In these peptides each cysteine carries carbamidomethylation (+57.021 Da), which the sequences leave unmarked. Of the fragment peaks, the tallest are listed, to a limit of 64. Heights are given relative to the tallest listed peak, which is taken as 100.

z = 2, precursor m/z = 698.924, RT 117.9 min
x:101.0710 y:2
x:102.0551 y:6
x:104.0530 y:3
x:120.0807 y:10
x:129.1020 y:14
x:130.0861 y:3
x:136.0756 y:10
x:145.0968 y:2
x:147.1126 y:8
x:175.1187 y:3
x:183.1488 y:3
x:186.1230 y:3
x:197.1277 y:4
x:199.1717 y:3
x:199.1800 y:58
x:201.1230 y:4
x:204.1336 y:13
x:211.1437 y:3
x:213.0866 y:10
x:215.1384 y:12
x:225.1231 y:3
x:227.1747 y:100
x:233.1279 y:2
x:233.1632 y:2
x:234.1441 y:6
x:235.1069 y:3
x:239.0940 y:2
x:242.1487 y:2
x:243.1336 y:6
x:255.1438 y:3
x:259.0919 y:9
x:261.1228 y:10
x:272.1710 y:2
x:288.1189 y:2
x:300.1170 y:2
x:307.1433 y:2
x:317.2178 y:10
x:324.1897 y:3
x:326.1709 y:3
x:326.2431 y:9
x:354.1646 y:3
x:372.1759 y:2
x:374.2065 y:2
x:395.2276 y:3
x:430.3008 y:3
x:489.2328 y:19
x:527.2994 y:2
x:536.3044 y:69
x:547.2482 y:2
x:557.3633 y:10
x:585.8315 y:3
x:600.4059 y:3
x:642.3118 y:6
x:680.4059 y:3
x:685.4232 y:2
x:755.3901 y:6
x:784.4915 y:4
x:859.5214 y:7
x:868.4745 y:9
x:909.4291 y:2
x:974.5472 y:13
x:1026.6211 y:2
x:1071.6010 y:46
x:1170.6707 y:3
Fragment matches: 129.1020 is y1-H2O, 130.0861 is y1-NH3, 147.1126 is y1, 186.1230 is y2-H2O, 197.1277 is internal VP, 199.1800 is a2, 204.1336 is y2, 213.0866 is internal PN[Deamidated], 227.1747 is b2, 242.1487 is internal AGL, 300.1170 is internal PN[Deamidated]S, 317.2178 is y3, 326.2431 is b3, 430.3008 is y4, 527.2994 is y11-H2O++, 536.3044 is y11++, 600.4059 is y6, 859.5214 is y9, 974.5472 is y10, 1071.6010 is y11, 1170.6707 is y12
Sequence: LIVPN[Deamidated]STAGLIIGK [0.60]; else IIVPN[Deamidated]STAGLIIGK [0.35]
Neutral mass: 1395.833 Da

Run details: The biological material was derived from Homo sapiens. Proteolytic enzyme: trypsin. The spectra were recorded with HCD fragmentation.